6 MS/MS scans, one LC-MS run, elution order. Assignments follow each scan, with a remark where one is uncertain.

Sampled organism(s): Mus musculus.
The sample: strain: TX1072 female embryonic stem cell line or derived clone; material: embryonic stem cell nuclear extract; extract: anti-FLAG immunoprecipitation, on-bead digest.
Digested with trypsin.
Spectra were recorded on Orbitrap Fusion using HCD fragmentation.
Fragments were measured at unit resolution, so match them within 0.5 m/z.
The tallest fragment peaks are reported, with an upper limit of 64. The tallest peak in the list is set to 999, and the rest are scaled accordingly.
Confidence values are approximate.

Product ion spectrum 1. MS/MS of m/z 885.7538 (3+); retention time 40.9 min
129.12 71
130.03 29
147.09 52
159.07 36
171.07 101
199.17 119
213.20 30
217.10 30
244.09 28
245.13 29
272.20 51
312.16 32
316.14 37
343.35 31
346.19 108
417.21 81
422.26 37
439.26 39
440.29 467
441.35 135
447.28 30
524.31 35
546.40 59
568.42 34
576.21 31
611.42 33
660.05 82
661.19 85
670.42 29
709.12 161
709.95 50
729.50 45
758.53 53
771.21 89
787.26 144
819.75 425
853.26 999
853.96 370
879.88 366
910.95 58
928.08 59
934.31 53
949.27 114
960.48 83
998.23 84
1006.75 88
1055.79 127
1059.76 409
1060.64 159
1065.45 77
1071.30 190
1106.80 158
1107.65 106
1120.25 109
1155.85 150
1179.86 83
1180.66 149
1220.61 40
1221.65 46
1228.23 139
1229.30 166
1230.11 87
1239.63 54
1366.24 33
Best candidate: TPFAEDQLHTVPERSPENS[+79.9663]PPVK
Posterior probability: 90%
Also possible: TPFAEDQLHTVPERS[+79.9663]PENSPPVK [10%]
Matched peaks under the best match:
129.12 71 y1-H2O+
130.03 29 unknown
147.09 52 y1+
159.07 36 unknown
171.07 101 a2+
199.17 119 b2+
213.20 30 unknown
217.10 30 unknown
244.09 28 unknown
245.13 29 unknown
272.20 51 unknown
312.16 32 y6-H3PO4++
316.14 37 unknown
343.35 31 y3+
346.19 108 b3+
417.21 81 b4+
422.26 37 y4-H2O+
439.26 39 unknown
440.29 467 y4+
441.35 135 y4+ iso1
447.28 30 unknown
524.31 35 unknown
546.40 59 b5+
568.42 34 unknown
576.21 31 unknown
611.42 33 unknown
660.05 82 unknown
661.19 85 b6+
670.42 29 unknown
709.12 161 y12++
709.95 50 unknown
729.50 45 unknown
758.53 53 y13++
771.21 89 unknown
787.26 144 unknown
819.75 425 y21+++ or y22-H3PO4+++
853.26 999 precursor-H3PO4+++
853.96 370 unknown
879.88 366 precursor-H2O+++
910.95 58 unknown
928.08 59 unknown
934.31 53 y16++
949.27 114 y17-H3PO4++
960.48 83 unknown
998.23 84 y17++
1006.75 88 y18-H3PO4++
1055.79 127 y18++
1059.76 409 b19-H3PO4++
1060.64 159 unknown
1065.45 77 unknown
1071.30 190 y19-H3PO4++
1106.80 158 y20-H3PO4++
1107.65 106 unknown
1120.25 109 y19++
1155.85 150 y20++
1179.86 83 unknown
1180.66 149 unknown
1220.61 40 unknown
1221.65 46 unknown
1228.23 139 unknown
1229.30 166 y21++
1230.11 87 unknown
1239.63 54 b11+
1366.24 33 unknown

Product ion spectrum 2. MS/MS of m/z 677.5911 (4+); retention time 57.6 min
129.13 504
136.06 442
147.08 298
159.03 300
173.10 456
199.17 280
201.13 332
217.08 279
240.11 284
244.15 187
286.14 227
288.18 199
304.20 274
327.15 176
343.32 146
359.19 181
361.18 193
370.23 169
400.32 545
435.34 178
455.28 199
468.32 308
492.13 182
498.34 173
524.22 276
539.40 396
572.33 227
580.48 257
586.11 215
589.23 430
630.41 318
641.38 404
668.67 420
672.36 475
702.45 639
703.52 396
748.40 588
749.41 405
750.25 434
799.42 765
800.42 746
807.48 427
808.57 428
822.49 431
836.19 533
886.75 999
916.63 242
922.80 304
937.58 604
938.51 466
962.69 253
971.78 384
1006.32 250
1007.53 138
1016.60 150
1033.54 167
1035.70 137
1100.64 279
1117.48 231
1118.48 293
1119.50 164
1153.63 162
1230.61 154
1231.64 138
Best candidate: QQSEYEGLTGDLKAEQNIYAHLAK with an M+1 precursor
Posterior probability: 99%
Matched peaks:
129.13 504 y1-H2O+ or b2++
136.06 442 imm Y
147.08 298 y1+
159.03 300 unknown
173.10 456 unknown
199.17 280 unknown
201.13 332 unknown
217.08 279 unknown
240.11 284 b2-NH3+
244.15 187 unknown
286.14 227 unknown
288.18 199 unknown
304.20 274 unknown
327.15 176 b3-NH3+
343.32 146 unknown
359.19 181 unknown
361.18 193 unknown
370.23 169 unknown
400.32 545 unknown
435.34 178 unknown
455.28 199 b4-H2O+
468.32 308 y4+
492.13 182 unknown
498.34 173 unknown
524.22 276 unknown
539.40 396 y5+
572.33 227 unknown
580.48 257 unknown
586.11 215 unknown
589.23 430 unknown
630.41 318 unknown
641.38 404 unknown
668.67 420 unknown
672.36 475 unknown
702.45 639 y6+
703.52 396 unknown
748.40 588 unknown
749.41 405 unknown
750.25 434 y13++
799.42 765 unknown
800.42 746 unknown
807.48 427 y14++
808.57 428 unknown
822.49 431 b7+
836.19 533 y15++
886.75 999 y16++
916.63 242 unknown
922.80 304 unknown
937.58 604 unknown
938.51 466 unknown
962.69 253 y18-H2O++
971.78 384 y18++
1006.32 250 unknown
1007.53 138 unknown
1016.60 150 unknown
1033.54 167 unknown
1035.70 137 unknown
1100.64 279 unknown
1117.48 231 y20++
1118.48 293 unknown
1119.50 164 unknown
1153.63 162 unknown
1230.61 154 unknown
1231.64 138 unknown

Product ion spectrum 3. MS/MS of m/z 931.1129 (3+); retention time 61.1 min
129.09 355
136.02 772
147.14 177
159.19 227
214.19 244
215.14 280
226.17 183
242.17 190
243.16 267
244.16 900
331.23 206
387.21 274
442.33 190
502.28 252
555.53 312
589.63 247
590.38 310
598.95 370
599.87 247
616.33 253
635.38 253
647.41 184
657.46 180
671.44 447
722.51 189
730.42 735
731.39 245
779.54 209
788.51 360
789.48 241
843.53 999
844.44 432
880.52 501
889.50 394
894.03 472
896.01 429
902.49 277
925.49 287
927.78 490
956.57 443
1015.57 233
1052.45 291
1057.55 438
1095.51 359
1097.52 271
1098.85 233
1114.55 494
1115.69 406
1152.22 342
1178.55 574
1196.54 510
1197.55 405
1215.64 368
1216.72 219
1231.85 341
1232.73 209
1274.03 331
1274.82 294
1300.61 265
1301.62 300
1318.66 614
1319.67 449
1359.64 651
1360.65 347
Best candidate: ELLDKMLADDAEAGAEDEKEVEELK with an M+1 precursor
Posterior probability: 65%
Also possible: another sequence or form [35%]
Matched peaks:
129.09 355 y1-H2O+
136.02 772 unknown
147.14 177 y1+
159.19 227 unknown
214.19 244 unknown
215.14 280 a2+
226.17 183 b2-NH3+
242.17 190 y2-H2O+
243.16 267 b2+
244.16 900 unknown
331.23 206 unknown
387.21 274 unknown
442.33 190 unknown
502.28 252 y8++
555.53 312 unknown
589.63 247 unknown
590.38 310 unknown
598.95 370 unknown
599.87 247 unknown
616.33 253 unknown
635.38 253 unknown
647.41 184 unknown
657.46 180 unknown
671.44 447 unknown
722.51 189 unknown
730.42 735 b6+
731.39 245 b6+ iso1
779.54 209 y14-H2O++
788.51 360 y14++
789.48 241 unknown
843.53 999 b7+
844.44 432 b7+ iso1
880.52 501 unknown
889.50 394 unknown
894.03 472 unknown
896.01 429 unknown
902.49 277 unknown
925.49 287 unknown
927.78 490 unknown
956.57 443 unknown
1015.57 233 unknown
1052.45 291 unknown
1057.55 438 unknown
1095.51 359 unknown
1097.52 271 unknown
1098.85 233 unknown
1114.55 494 unknown
1115.69 406 unknown
1152.22 342 unknown
1178.55 574 unknown
1196.54 510 unknown
1197.55 405 unknown
1215.64 368 b11+
1216.72 219 b11+ iso1
1231.85 341 unknown
1232.73 209 unknown
1274.03 331 unknown
1274.82 294 unknown
1300.61 265 y11-H2O+
1301.62 300 unknown
1318.66 614 y11+
1319.67 449 y11+ iso1
1359.64 651 unknown
1360.65 347 unknown

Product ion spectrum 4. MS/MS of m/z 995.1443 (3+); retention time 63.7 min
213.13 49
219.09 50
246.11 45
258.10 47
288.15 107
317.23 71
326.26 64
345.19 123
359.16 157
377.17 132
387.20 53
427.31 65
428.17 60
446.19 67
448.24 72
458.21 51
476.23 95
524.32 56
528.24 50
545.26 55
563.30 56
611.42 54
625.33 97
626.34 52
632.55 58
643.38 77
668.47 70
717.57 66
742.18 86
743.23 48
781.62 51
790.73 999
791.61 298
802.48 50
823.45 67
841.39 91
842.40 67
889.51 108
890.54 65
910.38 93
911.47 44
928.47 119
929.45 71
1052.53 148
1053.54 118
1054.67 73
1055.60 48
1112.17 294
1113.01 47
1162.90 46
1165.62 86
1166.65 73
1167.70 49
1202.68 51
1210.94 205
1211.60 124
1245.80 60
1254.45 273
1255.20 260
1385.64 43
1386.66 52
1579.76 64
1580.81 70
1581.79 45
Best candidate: MSSAVSPTPDITSEPPGYIYSSNFHAVK with an M+1 precursor
Posterior probability: 35%
Also possible: another sequence or form [65%]
Matched peaks:
213.13 49 unknown
219.09 50 b2+
246.11 45 y2+
258.10 47 unknown
288.15 107 b3-H2O+
317.23 71 y3+
326.26 64 unknown
345.19 123 unknown
359.16 157 b4-H2O+
377.17 132 b4+
387.20 53 unknown
427.31 65 unknown
428.17 60 unknown
446.19 67 unknown
448.24 72 a5+
458.21 51 b5-H2O+
476.23 95 b5+
524.32 56 unknown
528.24 50 unknown
545.26 55 b6-H2O+
563.30 56 b6+
611.42 54 unknown
625.33 97 unknown
626.34 52 unknown
632.55 58 unknown
643.38 77 unknown
668.47 70 unknown
717.57 66 unknown
742.18 86 y13++ or b15-H2O++
743.23 48 unknown
781.62 51 unknown
790.73 999 y14++
791.61 298 unknown
802.48 50 y7+
823.45 67 unknown
841.39 91 b9-NH3+
842.40 67 unknown
889.51 108 y8+
890.54 65 y8+ iso1
910.38 93 unknown
911.47 44 unknown
928.47 119 unknown
929.45 71 unknown
1052.53 148 y9+
1053.54 118 y9+ iso1
1054.67 73 unknown
1055.60 48 unknown
1112.17 294 unknown
1113.01 47 unknown
1162.90 46 unknown
1165.62 86 y10+
1166.65 73 y10+ iso1
1167.70 49 unknown
1202.68 51 unknown
1210.94 205 y22++
1211.60 124 unknown
1245.80 60 unknown
1254.45 273 y23++
1255.20 260 unknown
1385.64 43 unknown
1386.66 52 unknown
1579.76 64 unknown
1580.81 70 unknown
1581.79 45 unknown

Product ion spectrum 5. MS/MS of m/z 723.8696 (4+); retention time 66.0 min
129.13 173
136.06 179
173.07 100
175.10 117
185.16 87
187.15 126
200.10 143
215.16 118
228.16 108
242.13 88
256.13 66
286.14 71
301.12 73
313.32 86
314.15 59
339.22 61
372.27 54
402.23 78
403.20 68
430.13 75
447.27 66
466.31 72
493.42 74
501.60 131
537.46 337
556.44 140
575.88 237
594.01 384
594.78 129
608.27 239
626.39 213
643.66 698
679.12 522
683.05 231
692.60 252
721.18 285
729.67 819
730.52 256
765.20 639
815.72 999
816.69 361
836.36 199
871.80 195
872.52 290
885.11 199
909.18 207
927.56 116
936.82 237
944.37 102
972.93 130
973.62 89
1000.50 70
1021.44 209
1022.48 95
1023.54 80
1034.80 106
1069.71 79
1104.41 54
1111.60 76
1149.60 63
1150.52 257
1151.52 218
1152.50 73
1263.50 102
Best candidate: unidentified

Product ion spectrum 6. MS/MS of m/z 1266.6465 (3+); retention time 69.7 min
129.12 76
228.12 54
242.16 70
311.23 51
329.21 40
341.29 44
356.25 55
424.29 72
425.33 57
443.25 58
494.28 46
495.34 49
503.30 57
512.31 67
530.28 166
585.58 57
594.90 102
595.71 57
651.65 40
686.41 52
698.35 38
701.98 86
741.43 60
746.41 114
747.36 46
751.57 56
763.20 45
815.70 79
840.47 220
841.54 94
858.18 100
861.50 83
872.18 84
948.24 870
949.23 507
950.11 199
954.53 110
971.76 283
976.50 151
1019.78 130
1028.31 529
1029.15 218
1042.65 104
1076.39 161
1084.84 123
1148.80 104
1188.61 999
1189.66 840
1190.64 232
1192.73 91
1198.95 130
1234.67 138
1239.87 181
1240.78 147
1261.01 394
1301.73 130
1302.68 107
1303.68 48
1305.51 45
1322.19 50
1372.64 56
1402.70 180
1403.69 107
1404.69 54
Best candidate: KINSSPNVNTTASGVEDLNIIQVTIPDDDNERLSK with an M+1 precursor
Posterior probability: 75%
Also possible: KINSSPNVNTTASGVEDLN[+0.9840]IIQVTIPDDDNERLSK [5%]; another sequence or form [20%]
Matched peaks under the best match:
129.12 76 y1-H2O+
228.12 54 unknown
242.16 70 b2+
311.23 51 unknown
329.21 40 y3-H2O+
341.29 44 unknown
356.25 55 b3+
424.29 72 unknown
425.33 57 unknown
443.25 58 b4+
494.28 46 unknown
495.34 49 unknown
503.30 57 y4+
512.31 67 b5-H2O+
530.28 166 b5+
585.58 57 unknown
594.90 102 y10++
595.71 57 unknown
651.65 40 unknown
686.41 52 b14++
698.35 38 unknown
701.98 86 y12++
741.43 60 b7+
746.41 114 y6+
747.36 46 y6+ iso1
751.57 56 y13++
763.20 45 unknown
815.70 79 unknown
840.47 220 b8+
841.54 94 b8+ iso1
858.18 100 b17++
861.50 83 y7+
872.18 84 y15++
948.24 870 unknown
949.23 507 unknown
950.11 199 unknown
954.53 110 b9+
971.76 283 b19++
976.50 151 y8+
1019.78 130 y28+++ or b20-NH3++
1028.31 529 b20++
1029.15 218 unknown
1042.65 104 unknown
1076.39 161 unknown
1084.84 123 b21++
1148.80 104 b22++
1188.61 999 y10+
1189.66 840 y10+ iso1
1190.64 232 unknown
1192.73 91 unknown
1198.95 130 unknown
1234.67 138 unknown
1239.87 181 b24-H2O++
1240.78 147 unknown
1261.01 394 unknown
1301.73 130 y11+
1302.68 107 y11+ iso1
1303.68 48 unknown
1305.51 45 unknown
1322.19 50 unknown
1372.64 56 unknown
1402.70 180 y12+
1403.69 107 y12+ iso1
1404.69 54 unknown